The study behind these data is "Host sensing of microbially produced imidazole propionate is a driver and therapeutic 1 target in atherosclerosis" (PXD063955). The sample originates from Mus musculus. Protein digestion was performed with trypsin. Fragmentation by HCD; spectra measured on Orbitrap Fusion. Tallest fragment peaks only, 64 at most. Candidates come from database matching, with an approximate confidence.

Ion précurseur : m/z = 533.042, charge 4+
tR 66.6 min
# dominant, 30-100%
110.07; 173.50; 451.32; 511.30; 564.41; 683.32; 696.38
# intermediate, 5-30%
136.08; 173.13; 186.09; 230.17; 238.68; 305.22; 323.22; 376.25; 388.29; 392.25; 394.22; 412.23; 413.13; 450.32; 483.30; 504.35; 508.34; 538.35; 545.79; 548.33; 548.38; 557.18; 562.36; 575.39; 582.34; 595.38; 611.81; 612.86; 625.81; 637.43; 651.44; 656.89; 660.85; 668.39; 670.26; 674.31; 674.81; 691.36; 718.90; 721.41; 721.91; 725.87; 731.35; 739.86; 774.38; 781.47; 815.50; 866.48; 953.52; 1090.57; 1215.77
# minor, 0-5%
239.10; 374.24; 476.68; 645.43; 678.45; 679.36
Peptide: RAPSVANIGSHC(+57.02)DLSLK(+304.21)
ID confidence: almost certain, 99%
Matched intensity: 60%; Bond coverage: 13 of 16; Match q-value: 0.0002; From protein: Filamin-A (Flna, Q8BTM8); Location: 2149-2165; Protein's organism: Mus musculus; Residues the ladder does not order: R1-S4
What each peak is: y1+ = 451.32, y2+ = 564.41, y3+ = 651.44, y9++ = 660.85, b4+ = 412.23, b5+ = 511.30, b6+ = 582.34, b7+ = 696.38, b9+ = 866.48, b10+ = 953.52, b11+ = 1090.57, b11++ = 545.79, b12++ = 625.81, b13++ = 683.32, b14++ = 739.86, b4-H2O+ = 394.22, b7-NH3+ = 679.36, b13-H2O++ = 674.31, b13-NH3++ = 674.81, b14-NH3++ = 731.35, b15-H2O++ = 774.38, a5+ = 483.30, a7+ = 668.39, int AN = 186.09, int HC(+57.02)D = 413.13, immonium H = 110.07, tag ion = 305.22